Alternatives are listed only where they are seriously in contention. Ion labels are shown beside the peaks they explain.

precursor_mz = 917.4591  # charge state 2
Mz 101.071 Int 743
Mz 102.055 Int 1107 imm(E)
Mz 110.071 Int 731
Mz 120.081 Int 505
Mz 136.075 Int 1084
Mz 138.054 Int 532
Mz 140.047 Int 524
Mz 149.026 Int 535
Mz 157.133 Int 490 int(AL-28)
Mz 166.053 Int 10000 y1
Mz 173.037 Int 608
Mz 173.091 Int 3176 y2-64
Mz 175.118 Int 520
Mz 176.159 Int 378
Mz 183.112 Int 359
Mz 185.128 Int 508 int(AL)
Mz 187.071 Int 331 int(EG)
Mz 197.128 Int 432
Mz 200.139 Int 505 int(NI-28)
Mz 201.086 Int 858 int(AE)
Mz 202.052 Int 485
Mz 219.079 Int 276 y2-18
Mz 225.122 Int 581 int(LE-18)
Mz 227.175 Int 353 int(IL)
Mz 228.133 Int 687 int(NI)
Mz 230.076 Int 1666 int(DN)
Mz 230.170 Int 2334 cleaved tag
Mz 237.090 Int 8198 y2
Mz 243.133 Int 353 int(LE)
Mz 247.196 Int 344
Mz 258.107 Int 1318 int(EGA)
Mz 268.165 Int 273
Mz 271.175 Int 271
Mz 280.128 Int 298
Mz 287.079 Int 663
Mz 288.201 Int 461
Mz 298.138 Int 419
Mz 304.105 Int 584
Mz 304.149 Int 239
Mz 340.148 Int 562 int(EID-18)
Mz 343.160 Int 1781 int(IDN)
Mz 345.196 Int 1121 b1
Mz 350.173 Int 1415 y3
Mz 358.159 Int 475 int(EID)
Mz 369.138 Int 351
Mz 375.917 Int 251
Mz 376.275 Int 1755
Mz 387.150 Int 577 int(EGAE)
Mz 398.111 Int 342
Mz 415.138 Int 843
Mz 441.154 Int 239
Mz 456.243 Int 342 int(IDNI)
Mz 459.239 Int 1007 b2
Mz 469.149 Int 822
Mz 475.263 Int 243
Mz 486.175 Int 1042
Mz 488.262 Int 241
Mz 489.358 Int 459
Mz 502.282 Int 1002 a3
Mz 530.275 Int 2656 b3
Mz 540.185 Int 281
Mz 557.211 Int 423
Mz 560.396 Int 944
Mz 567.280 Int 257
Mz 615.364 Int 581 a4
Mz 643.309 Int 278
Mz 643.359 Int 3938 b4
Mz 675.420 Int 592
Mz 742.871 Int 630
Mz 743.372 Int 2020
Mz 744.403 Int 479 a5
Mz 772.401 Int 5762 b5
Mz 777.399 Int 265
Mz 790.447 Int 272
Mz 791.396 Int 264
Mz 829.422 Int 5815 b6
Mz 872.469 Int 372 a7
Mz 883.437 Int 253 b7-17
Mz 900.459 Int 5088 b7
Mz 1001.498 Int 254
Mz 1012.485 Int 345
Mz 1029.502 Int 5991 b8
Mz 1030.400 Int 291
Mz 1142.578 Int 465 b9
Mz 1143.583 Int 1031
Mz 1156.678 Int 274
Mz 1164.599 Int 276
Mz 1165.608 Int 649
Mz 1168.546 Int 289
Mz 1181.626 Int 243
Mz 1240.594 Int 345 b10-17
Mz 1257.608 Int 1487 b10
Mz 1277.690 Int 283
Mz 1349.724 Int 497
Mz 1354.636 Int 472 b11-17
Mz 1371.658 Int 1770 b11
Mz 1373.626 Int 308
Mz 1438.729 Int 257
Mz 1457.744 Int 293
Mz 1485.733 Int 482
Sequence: [TMT6plex]-DNALEGAEIDNILAM[Oxidation]
How sure: very high, 99%
Mods: a TMT 6/10/11-plex tag on the N-terminus and oxidation on M15 | Calculated mass: 1832.9029 Da | Precursor error: +0.4 ppm | Share of listed intensity explained: 72% | Backbone bonds with an ion: 14 of 14 | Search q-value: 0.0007 | Neutral mass: 1832.904 Da | Residues whose order the peaks leave open: none

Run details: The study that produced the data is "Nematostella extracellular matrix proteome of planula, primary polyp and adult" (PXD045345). The analysed material came from Nematostella vectensis. Experimental condition: material: decellularized mesoglea (extracellular matrix). The digestion used trypsin. The experiment used Q Exactive as its mass spectrometer.